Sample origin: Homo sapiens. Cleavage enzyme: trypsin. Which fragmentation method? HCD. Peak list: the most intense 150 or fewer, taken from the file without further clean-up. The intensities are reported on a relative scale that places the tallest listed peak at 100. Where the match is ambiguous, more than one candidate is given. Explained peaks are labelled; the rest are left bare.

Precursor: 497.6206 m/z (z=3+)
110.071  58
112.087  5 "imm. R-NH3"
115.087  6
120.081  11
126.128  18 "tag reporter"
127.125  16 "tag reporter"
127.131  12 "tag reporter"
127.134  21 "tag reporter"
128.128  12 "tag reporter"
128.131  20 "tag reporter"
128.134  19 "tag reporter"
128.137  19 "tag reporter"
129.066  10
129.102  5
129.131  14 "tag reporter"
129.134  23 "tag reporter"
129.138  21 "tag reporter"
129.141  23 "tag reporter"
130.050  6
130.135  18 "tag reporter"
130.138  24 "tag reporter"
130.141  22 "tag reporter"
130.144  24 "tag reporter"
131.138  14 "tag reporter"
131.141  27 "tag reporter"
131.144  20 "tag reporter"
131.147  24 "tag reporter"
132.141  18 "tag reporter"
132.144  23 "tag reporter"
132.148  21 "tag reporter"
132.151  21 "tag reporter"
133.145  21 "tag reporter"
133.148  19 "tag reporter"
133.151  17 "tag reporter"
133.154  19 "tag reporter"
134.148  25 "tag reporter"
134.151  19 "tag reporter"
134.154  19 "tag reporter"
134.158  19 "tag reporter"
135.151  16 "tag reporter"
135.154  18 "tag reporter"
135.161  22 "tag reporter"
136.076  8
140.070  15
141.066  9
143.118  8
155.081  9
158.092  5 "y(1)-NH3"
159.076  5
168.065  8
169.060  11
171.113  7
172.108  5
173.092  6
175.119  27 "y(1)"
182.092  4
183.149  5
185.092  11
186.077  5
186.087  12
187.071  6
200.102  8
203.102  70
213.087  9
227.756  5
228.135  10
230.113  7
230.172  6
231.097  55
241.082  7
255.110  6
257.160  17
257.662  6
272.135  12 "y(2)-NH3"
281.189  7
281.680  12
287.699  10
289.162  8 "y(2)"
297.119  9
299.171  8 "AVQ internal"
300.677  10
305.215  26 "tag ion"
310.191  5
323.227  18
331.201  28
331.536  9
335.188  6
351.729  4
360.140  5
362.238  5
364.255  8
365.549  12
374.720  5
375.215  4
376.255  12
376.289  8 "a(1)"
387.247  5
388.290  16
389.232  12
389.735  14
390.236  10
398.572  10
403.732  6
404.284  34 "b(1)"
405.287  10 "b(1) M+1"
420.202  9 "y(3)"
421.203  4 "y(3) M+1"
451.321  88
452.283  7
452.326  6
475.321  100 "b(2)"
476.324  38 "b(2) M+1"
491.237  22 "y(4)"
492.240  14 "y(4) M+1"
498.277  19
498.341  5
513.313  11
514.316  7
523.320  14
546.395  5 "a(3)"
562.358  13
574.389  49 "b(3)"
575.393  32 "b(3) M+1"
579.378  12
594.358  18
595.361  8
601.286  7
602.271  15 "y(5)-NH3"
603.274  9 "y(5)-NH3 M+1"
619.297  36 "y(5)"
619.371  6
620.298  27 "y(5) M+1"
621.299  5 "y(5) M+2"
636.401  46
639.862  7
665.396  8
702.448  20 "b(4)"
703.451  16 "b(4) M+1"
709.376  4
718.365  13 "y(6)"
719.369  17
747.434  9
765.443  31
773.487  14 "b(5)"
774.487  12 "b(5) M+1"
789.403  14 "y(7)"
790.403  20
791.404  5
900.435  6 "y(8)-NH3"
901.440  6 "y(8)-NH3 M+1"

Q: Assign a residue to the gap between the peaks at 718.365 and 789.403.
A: A gap of 71.038 fits alanine (A), residue mass 71.037.

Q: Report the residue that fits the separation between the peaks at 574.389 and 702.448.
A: The spacing comes out at 128.059. That corresponds to glutamine (Q), residue mass 128.059.

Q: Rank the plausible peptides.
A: [+304.2071]-VAVQAVQAMNR
ID confidence: very strong, 99%

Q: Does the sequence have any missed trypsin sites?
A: No missed sites.

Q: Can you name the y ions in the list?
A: y1, y2, y3, y4, y5, y6 and y7.